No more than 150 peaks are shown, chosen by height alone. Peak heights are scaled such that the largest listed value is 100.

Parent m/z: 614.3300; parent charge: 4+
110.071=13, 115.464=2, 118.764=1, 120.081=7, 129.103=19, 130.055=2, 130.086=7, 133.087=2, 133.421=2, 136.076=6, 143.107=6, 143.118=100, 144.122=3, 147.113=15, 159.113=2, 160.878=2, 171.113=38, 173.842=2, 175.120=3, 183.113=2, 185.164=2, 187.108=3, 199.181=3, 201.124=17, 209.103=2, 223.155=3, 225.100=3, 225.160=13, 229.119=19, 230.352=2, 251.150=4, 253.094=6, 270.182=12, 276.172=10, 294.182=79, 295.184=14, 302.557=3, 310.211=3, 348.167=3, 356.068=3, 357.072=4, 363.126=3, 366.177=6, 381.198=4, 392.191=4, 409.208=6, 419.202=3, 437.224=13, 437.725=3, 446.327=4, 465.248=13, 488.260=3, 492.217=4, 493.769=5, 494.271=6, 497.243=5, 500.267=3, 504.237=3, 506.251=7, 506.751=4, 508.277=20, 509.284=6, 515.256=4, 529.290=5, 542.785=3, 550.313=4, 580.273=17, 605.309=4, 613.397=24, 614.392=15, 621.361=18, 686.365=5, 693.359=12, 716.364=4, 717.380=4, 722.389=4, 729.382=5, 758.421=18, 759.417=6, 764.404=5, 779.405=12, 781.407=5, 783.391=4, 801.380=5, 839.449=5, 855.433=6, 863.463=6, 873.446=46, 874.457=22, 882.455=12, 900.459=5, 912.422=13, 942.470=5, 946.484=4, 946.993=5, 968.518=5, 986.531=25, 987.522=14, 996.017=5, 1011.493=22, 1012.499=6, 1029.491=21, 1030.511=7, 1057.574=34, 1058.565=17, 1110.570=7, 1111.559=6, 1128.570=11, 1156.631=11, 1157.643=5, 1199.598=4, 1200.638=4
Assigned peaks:
- y1, 147.113
- y2, 294.182
- y3, 409.208
- y4, 508.277
- y5, 621.361
- y6, 758.421
- y7, 873.446
- y7++, 437.224
- y8, 986.531
- y8++, 493.769
- y9, 1057.574
- y9++, 529.290
- y10, 1156.631
- b2, 171.113
- b3, 270.182
- b5, 500.267
- b8, 779.405
- b12, 1199.598
- y1-H2O, 129.103
- y1-NH3, 130.086
- y2-H2O, 276.172
- y7-H2O, 855.433
- y8-H2O, 968.518
- b8-H2O++, 381.198
- a2, 143.118
- internal SV-CO, 159.113
- internal SV, 187.108
- internal VE-CO, 201.124
- internal AH, 209.103
- internal HL-CO, 223.155
- internal N[Deamidated]H-CO, 225.100
- internal VE, 229.119
- internal HL, 251.150
- internal N[Deamidated]H, 253.094
- internal IN[Deamidated]H, 366.177
- internal N[Deamidated]HIV, 465.248
- Imm-H, 110.071
- Imm-F, 120.081
- Imm-Y, 136.076
- a2 isotope, 144.122
- y2 isotope, 295.184
- y7++ isotope, 437.725
- y8++ isotope, 494.271
- y4 isotope, 509.284
- y6 isotope, 759.417
- y7 isotope, 874.457
- y10 isotope, 1157.643
Top candidate: GLVETAAHLGYSVVAIN[Deamidated]HIVDFK
How sure: 99%
Formula: C113H176N28O33
Monoisotopic mass: 2453.2955 Da
Backbone bonds with an ion: 15 of 22
Taxon: Homo sapiens

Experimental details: This one is from Homo sapiens. Cleaved with trypsin. For these spectra the fragmentation method was HCD.